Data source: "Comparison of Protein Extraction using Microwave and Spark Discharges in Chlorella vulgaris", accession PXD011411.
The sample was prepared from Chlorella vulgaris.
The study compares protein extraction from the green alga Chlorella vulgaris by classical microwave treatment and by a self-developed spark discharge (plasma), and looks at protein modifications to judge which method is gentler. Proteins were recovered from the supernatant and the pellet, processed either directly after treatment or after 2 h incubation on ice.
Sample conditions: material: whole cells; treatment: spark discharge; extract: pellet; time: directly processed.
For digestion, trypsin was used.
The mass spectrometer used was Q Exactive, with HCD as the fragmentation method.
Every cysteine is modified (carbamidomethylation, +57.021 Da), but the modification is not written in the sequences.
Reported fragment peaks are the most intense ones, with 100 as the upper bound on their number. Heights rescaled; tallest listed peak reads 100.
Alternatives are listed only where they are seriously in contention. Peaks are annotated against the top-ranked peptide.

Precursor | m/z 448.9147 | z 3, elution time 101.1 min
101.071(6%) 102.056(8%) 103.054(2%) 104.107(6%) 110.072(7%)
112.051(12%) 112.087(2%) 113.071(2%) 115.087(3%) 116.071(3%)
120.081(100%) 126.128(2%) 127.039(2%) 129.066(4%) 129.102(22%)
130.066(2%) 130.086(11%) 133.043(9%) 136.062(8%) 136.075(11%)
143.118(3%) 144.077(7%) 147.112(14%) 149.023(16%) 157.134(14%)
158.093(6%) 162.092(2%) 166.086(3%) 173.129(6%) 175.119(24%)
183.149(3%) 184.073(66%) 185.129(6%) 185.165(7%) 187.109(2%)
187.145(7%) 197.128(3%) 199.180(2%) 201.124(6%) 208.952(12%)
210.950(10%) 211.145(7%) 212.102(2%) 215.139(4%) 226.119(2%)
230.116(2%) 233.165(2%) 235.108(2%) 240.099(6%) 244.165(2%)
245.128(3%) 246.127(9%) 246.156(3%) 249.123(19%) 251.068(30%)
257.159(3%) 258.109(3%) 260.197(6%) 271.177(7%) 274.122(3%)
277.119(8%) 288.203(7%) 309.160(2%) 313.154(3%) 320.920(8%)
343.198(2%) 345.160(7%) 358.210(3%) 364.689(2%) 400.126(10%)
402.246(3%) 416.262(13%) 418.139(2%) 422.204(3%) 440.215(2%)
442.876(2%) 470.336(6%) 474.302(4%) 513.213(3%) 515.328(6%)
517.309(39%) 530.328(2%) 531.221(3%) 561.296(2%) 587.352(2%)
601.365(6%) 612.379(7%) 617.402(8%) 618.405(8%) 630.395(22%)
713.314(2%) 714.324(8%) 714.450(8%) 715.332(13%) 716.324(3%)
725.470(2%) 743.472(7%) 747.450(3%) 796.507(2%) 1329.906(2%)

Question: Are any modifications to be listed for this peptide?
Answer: Nope.

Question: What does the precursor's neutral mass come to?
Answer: Evaluating 3 × (m/z − 1.00728) gives 1343.722 Da.

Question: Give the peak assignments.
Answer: y1 +R (175.119); y2 +L (288.203); y3 +Q (416.262); y4 +T (517.309); y5 +L (630.395); y6 +L (743.472); b2 +EQ (258.109); b3 +C (418.139); b4 +L (531.221); y1-NH3 (158.093); y2-NH3 (271.177); y5-H2O (612.379); y6-H2O (725.470); y7-H2O (796.507); b2-H2O (240.099); b3-H2O (400.126); b4-H2O (513.213); a1 (102.056); a2 (230.116); int. LTQ (343.198); int. CLA (345.160); imm Q (101.071); imm R-NH3 (112.087); imm C(cam) (133.043)

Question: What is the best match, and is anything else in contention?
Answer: EQCLALLTQLR
Match confidence: very high, 99%

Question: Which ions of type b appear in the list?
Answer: b2, b3 and b4.